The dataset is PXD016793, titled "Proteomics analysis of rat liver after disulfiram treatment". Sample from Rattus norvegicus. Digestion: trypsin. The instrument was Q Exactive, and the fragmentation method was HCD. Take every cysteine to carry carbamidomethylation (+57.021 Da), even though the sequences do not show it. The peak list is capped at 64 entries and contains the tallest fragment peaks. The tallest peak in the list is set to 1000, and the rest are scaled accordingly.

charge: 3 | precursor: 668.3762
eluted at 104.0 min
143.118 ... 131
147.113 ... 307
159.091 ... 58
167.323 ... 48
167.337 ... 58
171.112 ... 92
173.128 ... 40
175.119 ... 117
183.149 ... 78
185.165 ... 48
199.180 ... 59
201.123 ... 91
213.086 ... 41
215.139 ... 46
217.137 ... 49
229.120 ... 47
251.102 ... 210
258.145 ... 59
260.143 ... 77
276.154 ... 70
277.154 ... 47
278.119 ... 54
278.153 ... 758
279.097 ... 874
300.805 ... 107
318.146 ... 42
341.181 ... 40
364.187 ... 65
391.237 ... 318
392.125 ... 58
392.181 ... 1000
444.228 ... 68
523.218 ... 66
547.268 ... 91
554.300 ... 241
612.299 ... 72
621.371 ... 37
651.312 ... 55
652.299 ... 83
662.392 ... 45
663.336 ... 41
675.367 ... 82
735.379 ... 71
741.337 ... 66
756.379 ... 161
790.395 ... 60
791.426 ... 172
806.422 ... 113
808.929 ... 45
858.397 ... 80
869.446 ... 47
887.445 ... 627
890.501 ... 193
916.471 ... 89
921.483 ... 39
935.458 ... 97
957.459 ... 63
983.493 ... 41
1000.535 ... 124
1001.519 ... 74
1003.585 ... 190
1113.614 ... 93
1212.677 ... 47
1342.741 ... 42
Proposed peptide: KVSFTVEVLLPDKAAEEK
How sure: almost certain, 99%
Mods: none; Formula: C91H151N21O29; Calculated monoisotopic mass: 2002.0987 Da; Matched intensity: 29%; Bonds covered: 10 of 17; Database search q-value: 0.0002; Species: Rattus norvegicus; Order not shown by the fragments: K1-V6, A14-E16
Matched peaks: 147.113 y1+; 258.145 y2-H2O+; 276.154 y2+; 341.181 int. PDK; 444.228 y8++; 547.268 y5+; 612.299 int. PDKAAE; 662.392 b6+; 675.367 y6+; 790.395 y7+; 791.426 b7+; 869.446 y8-H2O+; 887.445 y8+; 890.501 b8+; 983.493 y9-NH3+; 1000.535 y9+; 1003.585 b9+; 1113.614 y10+; 1212.677 y11+
Probable second peptide in the scan: VQREETDVLEASLCSLR/3 at m/z 669.01, with 175.119 y1+; 735.379 y6+; 806.422 y7+; 858.397 b7+; 935.458 y8+; 957.459 b8+